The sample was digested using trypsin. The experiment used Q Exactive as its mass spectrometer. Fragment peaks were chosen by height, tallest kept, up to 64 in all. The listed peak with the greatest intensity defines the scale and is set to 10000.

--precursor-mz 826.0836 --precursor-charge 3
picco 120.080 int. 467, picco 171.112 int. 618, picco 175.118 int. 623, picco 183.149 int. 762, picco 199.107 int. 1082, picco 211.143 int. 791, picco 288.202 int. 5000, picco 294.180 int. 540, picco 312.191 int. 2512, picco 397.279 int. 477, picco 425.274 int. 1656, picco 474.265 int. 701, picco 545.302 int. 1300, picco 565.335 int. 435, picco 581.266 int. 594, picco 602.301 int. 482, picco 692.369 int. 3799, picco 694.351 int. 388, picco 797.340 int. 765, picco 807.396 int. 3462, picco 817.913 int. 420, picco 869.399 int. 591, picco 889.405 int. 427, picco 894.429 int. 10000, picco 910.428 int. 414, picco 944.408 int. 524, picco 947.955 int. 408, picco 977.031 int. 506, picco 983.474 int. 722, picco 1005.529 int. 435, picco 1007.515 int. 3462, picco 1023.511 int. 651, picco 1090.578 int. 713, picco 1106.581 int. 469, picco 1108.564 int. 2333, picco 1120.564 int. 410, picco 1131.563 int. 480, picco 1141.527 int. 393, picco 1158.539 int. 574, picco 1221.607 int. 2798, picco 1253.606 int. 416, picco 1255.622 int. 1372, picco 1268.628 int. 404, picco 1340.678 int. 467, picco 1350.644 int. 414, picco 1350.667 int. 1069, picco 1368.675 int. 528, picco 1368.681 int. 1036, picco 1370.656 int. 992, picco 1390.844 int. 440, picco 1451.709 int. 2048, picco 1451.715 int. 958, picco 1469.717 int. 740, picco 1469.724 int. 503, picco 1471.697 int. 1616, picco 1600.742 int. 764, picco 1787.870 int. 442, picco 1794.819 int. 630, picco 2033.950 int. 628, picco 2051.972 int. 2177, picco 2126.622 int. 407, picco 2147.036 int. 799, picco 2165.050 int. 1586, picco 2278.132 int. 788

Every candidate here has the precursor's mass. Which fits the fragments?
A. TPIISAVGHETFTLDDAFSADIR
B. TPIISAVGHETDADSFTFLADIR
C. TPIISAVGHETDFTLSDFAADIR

The answer is TPIISAVGHETDFTLSDFAADIR, option C. Count the b and y ions that match: 17 for A, 19 for B and 26 for C.

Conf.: very strong
Assignments: y(8) (894.429); y(2) (288.202); y(6) (692.369); y(7) (807.396); y(9) (1007.515); b(12) (1221.607); b(3) (312.191); y(10) (1108.564); y(19) (2051.972); b(4) (425.274); y(13) (1471.697); y(20) (2165.050); y(11) (1255.622); y(5) (545.302); b(2) (199.107); b(13)-18 (1350.667); b(13) (1368.681); y(12) (1370.656); b(14)-18 (1451.715); y(20)-18 (2147.036); PI internal (211.143); y(21) (2278.132); y(14) (1600.742); PI-28 internal (183.149); y(4) (474.265); y(16) (1794.819); y(19)-18 (2033.950); y(1) (175.118); a(2) (171.112); y(15)^2 (869.399); b(3)-18 (294.180); b(14) (1469.724); b(12)-18^2 (602.301); a(4) (397.279); b(11) (1106.581); a(13) (1340.678); F immonium (120.080); b(6)-18 (565.335); b(10) (1005.529); y(16)-17^2 (889.405)